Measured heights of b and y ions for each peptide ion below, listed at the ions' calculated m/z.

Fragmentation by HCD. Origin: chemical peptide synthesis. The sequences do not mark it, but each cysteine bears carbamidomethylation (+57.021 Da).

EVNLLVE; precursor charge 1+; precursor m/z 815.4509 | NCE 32
* ion 229.118: 11 = b2
* ion 247.129: 5 = y2
* ion 343.161: 100 = b3
* ion 360.213: 2 = y3
* ion 456.245: 61 = b4
* ion 569.329: 19 = b5
* ion 668.398: 3 = b6

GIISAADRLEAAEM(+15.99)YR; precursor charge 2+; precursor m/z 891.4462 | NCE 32
* ion 171.113: 17 = b2
* ion 175.119: 56 = y1
* ion 284.197: 18 = b3
* ion 338.182: 19 = y2
* ion 371.229: 13 = b4
* ion 442.266: 3 = b5
* ion 485.218: 17 = y3
* ion 513.303: 3 = b6
* ion 577.785: 100 = y9++
* ion 614.260: 3 = y4
* ion 628.330: 4 = b7
* ion 685.297: 9 = y5
* ion 706.335: 3 = y12++
* ion 756.334: 17 = y6
* ion 784.431: 19 = b8
* ion 885.377: 16 = y7
* ion 897.515: 4 = b9
* ion 1026.558: 49 = b10
* ion 1097.595: 13 = b11
* ion 1168.632: 18 = b12
* ion 1297.675: 60 = b13
* ion 1607.773: 4 = b15

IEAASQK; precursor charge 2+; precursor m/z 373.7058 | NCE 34
* ion 147.113: 64 = y1
* ion 243.134: 47 = b2
* ion 275.171: 39 = y2
* ion 314.171: 3 = b3
* ion 362.203: 81 = y3
* ion 433.241: 38 = y4
* ion 504.278: 100 = y5
* ion 633.320: 69 = y6

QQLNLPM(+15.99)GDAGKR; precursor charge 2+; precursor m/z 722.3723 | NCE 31
* ion 175.119: 15 = y1
* ion 257.124: 22 = b2
* ion 360.235: 3 = y3
* ion 370.208: 8 = b3
* ion 375.682: 2 = y7++
* ion 424.208: 15 = y8++
* ion 431.272: 22 = y4
* ion 480.750: 3 = y9++
* ion 484.251: 7 = b4
* ion 537.772: 3 = y10++
* ion 546.299: 1 = y5
* ion 594.314: 6 = y11++
* ion 597.336: 6 = b5
* ion 603.321: 9 = y6
* ion 658.343: 10 = y12++
* ion 750.356: 2 = y7
* ion 847.409: 100 = y8
* ion 960.493: 15 = y9
* ion 1074.536: 21 = y10
* ion 1187.620: 19 = y11
* ion 1315.679: 2 = y12

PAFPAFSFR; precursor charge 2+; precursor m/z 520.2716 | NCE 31
* ion 169.097: 64 = b2
* ion 175.119: 2 = y1
* ion 316.166: 19 = b3
* ion 362.692: 17 = y6++
* ion 409.219: 2 = y3
* ion 436.227: 12 = y7++
* ion 556.288: 6 = y4
* ion 627.325: 11 = y5
* ion 724.378: 100 = y6
* ion 871.446: 32 = y7
* ion 942.483: 20 = y8

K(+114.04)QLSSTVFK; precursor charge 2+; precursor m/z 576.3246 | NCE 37
* ion 147.113: 61 = y1
* ion 286.164: 1 = b4++
* ion 294.181: 100 = y2
* ion 371.204: 26 = b2
* ion 393.250: 19 = y3
* ion 484.288: 19 = b3
* ion 494.297: 11 = y4
* ion 571.320: 6 = b4
* ion 581.329: 20 = y5
* ion 658.352: 4 = b5
* ion 668.361: 55 = y6
* ion 759.400: 12 = b6
* ion 781.445: 85 = y7
* ion 858.468: 6 = b7
* ion 909.504: 18 = y8
* ion 1005.536: 2 = b8

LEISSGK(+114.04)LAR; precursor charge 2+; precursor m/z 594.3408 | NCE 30
* ion 175.119: 7 = y1
* ion 243.134: 78 = b2
* ion 246.156: 4 = y2
* ion 356.218: 8 = b3
* ion 359.240: 5 = y3
* ion 373.219: 4 = y6++
* ion 416.735: 7 = y7++
* ion 443.250: 3 = b4
* ion 473.277: 23 = y8++
* ion 537.799: 6 = y9++
* ion 587.304: 2 = b6
* ion 601.378: 3 = y4
* ion 658.399: 19 = y5
* ion 745.432: 37 = y6
* ion 832.464: 100 = y7
* ion 945.548: 62 = y8
* ion 1074.590: 8 = y9

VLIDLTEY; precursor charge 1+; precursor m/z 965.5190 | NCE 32
* ion 182.081: 4 = y1
* ion 213.160: 91 = b2
* ion 311.124: 6 = y2
* ion 326.244: 14 = b3
* ion 412.171: 10 = y3
* ion 441.271: 100 = b4
* ion 554.355: 7 = b5
* ion 655.403: 7 = b6
* ion 784.445: 3 = b7

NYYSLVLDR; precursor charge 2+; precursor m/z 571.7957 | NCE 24
* ion 175.119: 5 = y1
* ion 278.114: 39 = b2
* ion 290.146: 6 = y2
* ion 403.230: 14 = y3
* ion 433.243: 2 = y7++
* ion 441.177: 24 = b3
* ion 502.298: 24 = y4
* ion 514.774: 3 = y8++
* ion 528.209: 3 = b4
* ion 615.382: 16 = y5
* ion 702.414: 60 = y6
* ion 740.361: 1 = b6
* ion 865.478: 100 = y7
* ion 1028.541: 2 = y8